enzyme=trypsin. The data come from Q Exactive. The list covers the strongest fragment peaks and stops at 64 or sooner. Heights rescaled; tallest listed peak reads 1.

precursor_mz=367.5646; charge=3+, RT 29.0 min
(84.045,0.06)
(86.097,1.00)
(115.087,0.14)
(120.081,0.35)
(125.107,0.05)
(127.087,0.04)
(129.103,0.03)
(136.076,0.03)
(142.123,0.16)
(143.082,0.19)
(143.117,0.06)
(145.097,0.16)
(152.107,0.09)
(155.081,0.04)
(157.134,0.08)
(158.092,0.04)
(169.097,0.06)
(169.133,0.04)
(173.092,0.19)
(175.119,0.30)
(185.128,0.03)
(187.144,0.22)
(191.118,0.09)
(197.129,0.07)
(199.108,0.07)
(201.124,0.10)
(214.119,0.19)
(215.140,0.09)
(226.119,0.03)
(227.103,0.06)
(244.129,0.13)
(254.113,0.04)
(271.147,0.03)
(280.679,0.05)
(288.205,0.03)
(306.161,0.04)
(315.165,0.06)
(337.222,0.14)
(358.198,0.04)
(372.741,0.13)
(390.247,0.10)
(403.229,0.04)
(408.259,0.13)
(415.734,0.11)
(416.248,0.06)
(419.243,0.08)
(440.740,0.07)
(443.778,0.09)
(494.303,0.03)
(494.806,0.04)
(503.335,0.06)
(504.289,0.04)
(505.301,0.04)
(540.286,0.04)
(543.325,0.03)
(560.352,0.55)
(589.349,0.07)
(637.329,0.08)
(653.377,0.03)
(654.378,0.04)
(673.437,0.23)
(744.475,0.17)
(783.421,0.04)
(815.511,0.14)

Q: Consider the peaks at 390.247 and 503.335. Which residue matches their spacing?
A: The gap amounts to 113.088; the matching residue is leucine or isoleucine (L/I) at residue mass 113.084.

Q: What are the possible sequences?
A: LTAAALGLSKR
Assignment confidence: confident, 99%

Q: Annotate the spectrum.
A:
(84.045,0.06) n/a
(86.097,1.00) immonium L/I
(115.087,0.14) internal AA-28
(120.081,0.35) n/a
(125.107,0.05) n/a
(127.087,0.04) n/a
(129.103,0.03) n/a
(136.076,0.03) n/a
(142.123,0.16) n/a
(143.082,0.19) internal AA
(143.117,0.06) n/a
(145.097,0.16) internal TA-28
(152.107,0.09) n/a
(155.081,0.04) internal TA-18
(157.134,0.08) internal AL-28
(158.092,0.04) y1-17
(169.097,0.06) n/a
(169.133,0.04) n/a
(173.092,0.19) internal TA
(175.119,0.30) y1
(185.128,0.03) internal AL
(187.144,0.22) a2
(191.118,0.09) n/a
(197.129,0.07) b2-18
(199.108,0.07) n/a
(201.124,0.10) internal LS
(214.119,0.19) internal AAA
(215.140,0.09) b2
(226.119,0.03) internal TAA-18
(227.103,0.06) n/a
(244.129,0.13) internal TAA
(254.113,0.04) n/a
(271.147,0.03) n/a
(280.679,0.05) y5^2
(288.205,0.03) n/a
(306.161,0.04) n/a
(315.165,0.06) internal TAAA
(337.222,0.14) y6^2
(358.198,0.04) n/a
(372.741,0.13) y7^2
(390.247,0.10) y3
(403.229,0.04) n/a
(408.259,0.13) y8^2
(415.734,0.11) n/a
(416.248,0.06) n/a
(419.243,0.08) n/a
(440.740,0.07) n/a
(443.778,0.09) y9^2
(494.303,0.03) y10^2
(494.806,0.04) y10^2 M+1
(503.335,0.06) y4
(504.289,0.04) n/a
(505.301,0.04) n/a
(540.286,0.04) n/a
(543.325,0.03) y5-17
(560.352,0.55) y5
(589.349,0.07) n/a
(637.329,0.08) n/a
(653.377,0.03) n/a
(654.378,0.04) n/a
(673.437,0.23) y6
(744.475,0.17) y7
(783.421,0.04) n/a
(815.511,0.14) y8